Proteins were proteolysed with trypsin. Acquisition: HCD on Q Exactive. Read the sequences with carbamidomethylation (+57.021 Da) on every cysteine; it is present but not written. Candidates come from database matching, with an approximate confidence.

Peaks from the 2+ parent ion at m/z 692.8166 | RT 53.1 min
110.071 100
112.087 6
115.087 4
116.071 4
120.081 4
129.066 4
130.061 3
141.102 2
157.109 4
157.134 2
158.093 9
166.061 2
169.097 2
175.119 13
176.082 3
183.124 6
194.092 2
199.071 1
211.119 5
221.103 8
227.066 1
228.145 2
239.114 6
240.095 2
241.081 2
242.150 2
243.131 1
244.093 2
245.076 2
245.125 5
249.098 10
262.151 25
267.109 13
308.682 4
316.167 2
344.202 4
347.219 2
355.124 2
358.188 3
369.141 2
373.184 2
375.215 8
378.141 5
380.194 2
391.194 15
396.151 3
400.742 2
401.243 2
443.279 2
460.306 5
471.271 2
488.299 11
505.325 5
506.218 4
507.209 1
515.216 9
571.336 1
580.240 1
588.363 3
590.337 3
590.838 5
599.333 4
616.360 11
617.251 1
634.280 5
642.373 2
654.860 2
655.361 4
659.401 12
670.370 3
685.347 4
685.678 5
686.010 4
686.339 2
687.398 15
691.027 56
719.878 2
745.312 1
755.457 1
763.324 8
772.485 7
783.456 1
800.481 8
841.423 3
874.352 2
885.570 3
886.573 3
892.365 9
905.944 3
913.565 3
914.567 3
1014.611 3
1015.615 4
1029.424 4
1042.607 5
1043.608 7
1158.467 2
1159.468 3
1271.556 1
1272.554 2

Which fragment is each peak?
110.071 is imm. H | 112.087 is imm. R-NH3 | 157.109 is y1-H2O | 158.093 is y1-NH3 | 175.119 is y1 | 245.125 is y2-NH3 | 262.151 is y2 | 373.184 is y3-H2O | 378.141 is internal EHE-H2O | 380.194 is internal LEH | 391.194 is y3 | 396.151 is internal EHE | 506.218 is y4 | 515.216 is y8++ | 617.251 is y5-NH3 | 634.280 is y5 | 745.312 is y6-H2O | 763.324 is y6 | 874.352 is y7-H2O | 892.365 is y7 | 1029.424 is y8 | 1158.467 is y9 | 1159.468 is y9 M+1 | 1271.556 is y10 | 1272.554 is y10 M+1

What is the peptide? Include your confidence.
ILEHEEQDESR, firm, 99%

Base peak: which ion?
m/z 110.071 is identified as imm. H, representing the immonium ion of histidine.